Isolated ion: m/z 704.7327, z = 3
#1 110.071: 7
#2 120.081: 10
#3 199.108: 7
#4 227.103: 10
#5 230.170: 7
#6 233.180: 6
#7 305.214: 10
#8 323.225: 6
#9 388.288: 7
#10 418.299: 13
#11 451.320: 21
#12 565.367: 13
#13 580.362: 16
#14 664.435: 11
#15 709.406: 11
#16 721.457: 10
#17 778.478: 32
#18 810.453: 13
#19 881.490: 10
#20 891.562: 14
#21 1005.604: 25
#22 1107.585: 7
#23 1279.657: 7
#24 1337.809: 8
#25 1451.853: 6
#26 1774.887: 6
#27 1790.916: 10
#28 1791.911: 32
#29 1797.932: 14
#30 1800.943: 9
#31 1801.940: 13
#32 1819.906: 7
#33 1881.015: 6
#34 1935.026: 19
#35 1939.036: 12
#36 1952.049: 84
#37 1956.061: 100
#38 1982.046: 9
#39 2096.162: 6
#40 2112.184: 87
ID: (tmtpro)-IFVGGLNPEATEEK(tmtpro) (confidence 99%)
Elemental formula: C83[13C]14H156N18[15N]4O29
Monoisotopic mass: 2111.1760 Da
Explained intensity: 43%
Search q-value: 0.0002
Residues the ladder does not order: P8-E9
What each peak is:
#1 110.071: 7 unassigned
#2 120.081: 10 imm(F)
#3 199.108: 7 unassigned
#4 227.103: 10 unassigned
#5 230.170: 7 unassigned
#6 233.180: 6 unassigned
#7 305.214: 10 intact tag
#8 323.225: 6 unassigned
#9 388.288: 7 unassigned
#10 418.299: 13 b1
#11 451.320: 21 y1
#12 565.367: 13 b2
#13 580.362: 16 y2
#14 664.435: 11 b3
#15 709.406: 11 y3
#16 721.457: 10 b4
#17 778.478: 32 b5
#18 810.453: 13 y4
#19 881.490: 10 y5
#20 891.562: 14 b6
#21 1005.604: 25 b7
#22 1107.585: 7 y7
#23 1279.657: 7 unassigned
#24 1337.809: 8 unassigned
#25 1451.853: 6 unassigned
#26 1774.887: 6 unassigned
#27 1790.916: 10 unassigned
#28 1791.911: 32 unassigned
#29 1797.932: 14 unassigned
#30 1800.943: 9 unassigned
#31 1801.940: 13 unassigned
#32 1819.906: 7 unassigned
#33 1881.015: 6 unassigned
#34 1935.026: 19 unassigned
#35 1939.036: 12 unassigned
#36 1952.049: 84 unassigned
#37 1956.061: 100 unassigned
#38 1982.046: 9 unassigned
#39 2096.162: 6 unassigned
#40 2112.184: 87 parent

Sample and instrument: Sample: Rattus norvegicus. Recorded for this sample: material: hippocampus; time: aged (70 weeks old at start); tmt mix: ethanol gavage and water gavage rats; fraction: 10. The proteins underwent trypsin digestion. Data were collected on Q Exactive HF.